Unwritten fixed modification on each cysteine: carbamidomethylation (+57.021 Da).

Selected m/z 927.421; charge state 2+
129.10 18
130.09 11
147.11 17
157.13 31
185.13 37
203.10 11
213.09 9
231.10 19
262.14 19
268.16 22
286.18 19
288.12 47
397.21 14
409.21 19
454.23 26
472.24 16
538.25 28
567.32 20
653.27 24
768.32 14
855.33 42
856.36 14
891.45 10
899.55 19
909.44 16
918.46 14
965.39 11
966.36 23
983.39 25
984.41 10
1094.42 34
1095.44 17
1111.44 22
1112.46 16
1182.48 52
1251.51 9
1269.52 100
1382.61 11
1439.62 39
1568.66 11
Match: ALTEGLSAQQSDDEFN[+0.9840]K (confidence 99%)
Mods: deamidation on N16 | Formula: C77H120N20O33 | Theoretical neutral mass: 1852.8327 Da | Bond coverage: 15 of 16 | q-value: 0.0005 | Observed mass: 1852.827 Da
Ion assignments: 129.10 -> y1-H2O; 130.09 -> y1-NH3; 147.11 -> y1; 157.13 -> a2; 185.13 -> b2; 203.10 -> internal TE-CO; 213.09 -> internal TE-H2O; 231.10 -> internal TE; 262.14 -> y2; 268.16 -> b3-H2O; 286.18 -> b3; 288.12 -> internal TEG; 397.21 -> b4-H2O; 409.21 -> y3; 454.23 -> b5-H2O; 472.24 -> b5; 538.25 -> y4; 567.32 -> b6-H2O; 653.27 -> y5; 768.32 -> y6; 855.33 -> y7; 965.39 -> y8-H2O; 966.36 -> y8-NH3; 983.39 -> y8; 1094.42 -> y9-NH3; 1111.44 -> y9; 1182.48 -> y10; 1251.51 -> y11-H2O; 1269.52 -> y11; 1382.61 -> y12; 1439.62 -> y13; 1568.66 -> y14

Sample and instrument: The digestion used trypsin. Instrument = Q Exactive Plus; fragmentation = HCD.